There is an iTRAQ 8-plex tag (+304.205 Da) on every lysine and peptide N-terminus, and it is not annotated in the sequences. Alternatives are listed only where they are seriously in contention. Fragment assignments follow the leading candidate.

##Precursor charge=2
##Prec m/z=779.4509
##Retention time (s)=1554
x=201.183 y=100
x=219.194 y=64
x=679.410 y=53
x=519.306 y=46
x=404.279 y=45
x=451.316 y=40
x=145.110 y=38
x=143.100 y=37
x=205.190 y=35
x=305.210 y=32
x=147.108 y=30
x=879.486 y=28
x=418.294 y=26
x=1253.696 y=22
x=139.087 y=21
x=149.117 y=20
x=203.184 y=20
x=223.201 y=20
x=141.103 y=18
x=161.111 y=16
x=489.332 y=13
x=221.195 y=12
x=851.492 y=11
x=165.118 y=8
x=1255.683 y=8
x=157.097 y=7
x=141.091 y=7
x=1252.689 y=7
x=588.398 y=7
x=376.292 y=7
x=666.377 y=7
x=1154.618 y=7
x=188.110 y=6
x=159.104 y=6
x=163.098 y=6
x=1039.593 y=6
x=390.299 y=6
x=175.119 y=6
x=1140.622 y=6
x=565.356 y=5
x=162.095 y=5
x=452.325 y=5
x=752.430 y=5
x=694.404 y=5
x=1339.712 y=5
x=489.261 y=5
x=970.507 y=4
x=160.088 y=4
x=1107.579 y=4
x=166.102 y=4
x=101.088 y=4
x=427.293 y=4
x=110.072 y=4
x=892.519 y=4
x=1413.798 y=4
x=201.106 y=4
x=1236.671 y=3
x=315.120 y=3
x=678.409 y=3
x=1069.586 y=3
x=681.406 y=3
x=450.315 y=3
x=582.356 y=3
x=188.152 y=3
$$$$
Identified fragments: 451.316 is y1 +K, 582.356 is y2 +M, 679.410 is y3 +P, 892.519 is y5 +NV, 1039.593 is y6 +F, 1154.618 is y7 +D, 404.279 is b1 +V, 519.306 is b2 +D, 666.377 is b3 +F, 879.486 is b5 +NV, 1107.579 is b7 +PM, 851.492 is a5, 305.210 is cleaved tag
Peptide matches:
* VDFNVPMK	0.80
* none of these	0.20
Precursor neutral mass: 1556.887 Da

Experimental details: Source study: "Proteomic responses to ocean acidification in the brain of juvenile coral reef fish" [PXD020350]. Species of origin: Acanthochromis polyacanthus. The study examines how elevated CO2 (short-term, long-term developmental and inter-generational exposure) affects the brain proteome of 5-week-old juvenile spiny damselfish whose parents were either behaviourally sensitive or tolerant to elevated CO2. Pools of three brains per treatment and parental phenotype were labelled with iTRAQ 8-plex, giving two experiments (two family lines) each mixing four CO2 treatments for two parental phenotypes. Sample conditions: material: whole brain; time: juvenile, 5 weeks old; extract: protein, tryptic peptides, SCX fractionated; mixed channels: control and elevated CO2 (short-term, long-term, inter-generational) for sensitive and tolerant parental phenotypes. Enzyme: trypsin. Instrument: Q Exactive HF.